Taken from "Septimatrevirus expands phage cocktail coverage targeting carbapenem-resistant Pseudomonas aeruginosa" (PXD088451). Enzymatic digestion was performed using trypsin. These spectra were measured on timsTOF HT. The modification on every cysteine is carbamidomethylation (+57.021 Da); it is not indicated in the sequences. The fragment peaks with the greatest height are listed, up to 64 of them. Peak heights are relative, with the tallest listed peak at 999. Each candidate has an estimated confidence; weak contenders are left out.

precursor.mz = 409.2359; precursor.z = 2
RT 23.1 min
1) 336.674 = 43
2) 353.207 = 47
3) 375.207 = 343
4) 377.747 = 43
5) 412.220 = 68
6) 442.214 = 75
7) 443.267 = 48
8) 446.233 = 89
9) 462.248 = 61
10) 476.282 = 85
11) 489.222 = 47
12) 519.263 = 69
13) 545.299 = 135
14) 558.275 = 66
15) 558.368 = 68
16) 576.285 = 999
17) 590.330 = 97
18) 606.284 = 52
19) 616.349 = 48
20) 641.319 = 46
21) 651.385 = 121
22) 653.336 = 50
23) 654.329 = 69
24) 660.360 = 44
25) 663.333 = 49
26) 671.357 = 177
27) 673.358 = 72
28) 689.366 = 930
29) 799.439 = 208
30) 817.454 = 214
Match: KLGGSPMK
Estimated probability: 99%
Modified residues: none | Formula: C35H64N10O10S | Theoretical neutral mass: 816.4528 Da | Mass error: +5.5 ppm | Bonds covered: 5 of 7 | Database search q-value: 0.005
Explained peaks:
1) 336.674 = 43 (y7-17^2)
2) 353.207 = 47 (?)
3) 375.207 = 343 (y3)
4) 377.747 = 43 (?)
5) 412.220 = 68 (?)
6) 442.214 = 75 (?)
7) 443.267 = 48 (b5)
8) 446.233 = 89 (?)
9) 462.248 = 61 (?)
10) 476.282 = 85 (?)
11) 489.222 = 47 (?)
12) 519.263 = 69 (y5)
13) 545.299 = 135 (?)
14) 558.275 = 66 (y6-18)
15) 558.368 = 68 (?)
16) 576.285 = 999 (y6)
17) 590.330 = 97 (?)
18) 606.284 = 52 (?)
19) 616.349 = 48 (?)
20) 641.319 = 46 (?)
21) 651.385 = 121 (?)
22) 653.336 = 50 (?)
23) 654.329 = 69 (b7-17)
24) 660.360 = 44 (?)
25) 663.333 = 49 (?)
26) 671.357 = 177 (b7)
27) 673.358 = 72 (?)
28) 689.366 = 930 (y7)
29) 799.439 = 208 (?)
30) 817.454 = 214 (?)